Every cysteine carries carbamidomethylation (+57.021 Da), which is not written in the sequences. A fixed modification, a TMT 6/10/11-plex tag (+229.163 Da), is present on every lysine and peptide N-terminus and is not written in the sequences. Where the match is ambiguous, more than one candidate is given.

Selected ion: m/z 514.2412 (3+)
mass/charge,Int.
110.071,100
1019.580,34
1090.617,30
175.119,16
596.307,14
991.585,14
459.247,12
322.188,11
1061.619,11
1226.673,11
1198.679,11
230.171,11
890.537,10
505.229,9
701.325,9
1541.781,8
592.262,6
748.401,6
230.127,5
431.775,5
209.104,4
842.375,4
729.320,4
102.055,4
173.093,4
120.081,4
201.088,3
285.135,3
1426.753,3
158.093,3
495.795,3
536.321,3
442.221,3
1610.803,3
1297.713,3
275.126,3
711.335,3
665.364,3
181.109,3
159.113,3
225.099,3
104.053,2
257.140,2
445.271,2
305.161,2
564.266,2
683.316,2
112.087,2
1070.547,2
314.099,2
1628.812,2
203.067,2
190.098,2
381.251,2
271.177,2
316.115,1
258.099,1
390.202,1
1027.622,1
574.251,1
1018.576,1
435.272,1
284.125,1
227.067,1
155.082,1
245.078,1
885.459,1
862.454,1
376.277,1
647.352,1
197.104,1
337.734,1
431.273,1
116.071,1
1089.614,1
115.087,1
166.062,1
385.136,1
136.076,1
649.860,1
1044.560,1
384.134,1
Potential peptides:
1. CDSHM(+15.99)ETFLR (prob. 98%)
Elemental formula: C61[13C]4H102N17[15N]O21S2; Bonds covered: 8 of 9; Organism: Homo sapiens; Neutral mass: 1539.702 Da; Order not fixed by the main ion series: F8-L9
Ions assigned: [(102.055, "immonium E"), (104.053, "immonium M"), (110.071, "immonium H"), (112.087, "immonium R-NH3"), (120.081, "immonium F"), (158.093, "y1-NH3"), (175.119, "y1"), (230.171, "whole tag"), (271.177, "y2-NH3"), (390.202, "b1"), (435.272, "y3"), (505.229, "b2"), (536.321, "y4"), (564.266, "a3"), (574.251, "b3-H2O"), (592.262, "b3"), (647.352, "y5-H2O"), (665.364, "y5"), (701.325, "a4"), (729.320, "b4"), (748.401, "y6-CH4SO"), (885.459, "y7-CH4SO")]

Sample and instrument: Taxonomy: Homo sapiens. The sample: strain: iPSC line with NKX2-1 GFP and SFTPC tdTomato reporters; material: iPSC-derived alveolar epithelial type 2 cells; genotype: doxycycline-inducible KRAS G12D in AAVS1; extract: whole proteome; tmt mix: doxycycline vs vehicle. Enzymatic digestion was performed using trypsin. MS instrument: Q Exactive HF-X. These are deconvoluted peaks, so an ion of higher charge, the precursor included, can appear at its 1+ m/z.